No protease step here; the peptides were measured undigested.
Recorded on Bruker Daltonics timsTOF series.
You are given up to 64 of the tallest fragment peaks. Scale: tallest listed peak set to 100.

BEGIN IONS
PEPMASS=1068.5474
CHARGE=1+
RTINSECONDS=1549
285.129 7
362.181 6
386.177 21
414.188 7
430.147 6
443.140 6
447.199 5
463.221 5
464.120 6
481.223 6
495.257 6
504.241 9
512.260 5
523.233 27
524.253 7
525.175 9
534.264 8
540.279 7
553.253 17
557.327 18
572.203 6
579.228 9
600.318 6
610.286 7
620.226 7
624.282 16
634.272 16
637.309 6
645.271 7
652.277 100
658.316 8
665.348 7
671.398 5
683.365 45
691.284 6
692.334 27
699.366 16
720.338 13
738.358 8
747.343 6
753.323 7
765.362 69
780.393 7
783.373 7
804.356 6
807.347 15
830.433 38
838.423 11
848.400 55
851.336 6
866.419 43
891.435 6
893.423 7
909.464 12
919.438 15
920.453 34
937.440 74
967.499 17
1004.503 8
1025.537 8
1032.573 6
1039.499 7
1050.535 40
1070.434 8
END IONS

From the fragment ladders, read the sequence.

Precursor: m/z 1068.5474; charge: 1+; neutral mass: 1067.540 Da.

y ions in order from the C-terminus, measured from water plus a proton (19.018):
y ion 683.365: +664.347 = unidentified residues
y ion 830.433: +147.068 = F
y ion 967.499: +137.066 = H
The whole peptide (MH+) lies 101.05 above the last y ion, matching T

With a proton (1.007) as the starting point, the b ladder from the N-terminus reads:
b ion 386.177: +385.170 = unidentified residues
b ion 523.233: +137.056 = H
b ion 652.277: +129.044 = E
b ion 765.362: +113.085 = L/I
b ion 866.419: +101.057 = T
b ion 937.440: +71.021 = A
Mass difference, last b ion to MH+ minus H2O: 113.10 = L/I

Spectrum assigned to THFHELTAL (calc. 1067.540 Da). The steps do not tell L from I, so the letters chosen there are not shown by the ladders.

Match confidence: secure, 99%
Fragment annotation: 285.129 [internal-HF]; 386.177 [b3]; 523.233 [b4]; 624.282 [a5]; 634.272 [b5-H2O]; 652.277 [b5]; 665.348 [y6-H2O]; 683.365 [y6]; 747.343 [b6-H2O]; 765.362 [b6]; 830.433 [y7]; 838.423 [a7]; 848.400 [b7-H2O]; 866.419 [b7]; 919.438 [b8-H2O]; 937.440 [b8]; 967.499 [y8]; 1050.535 [parent-H2O]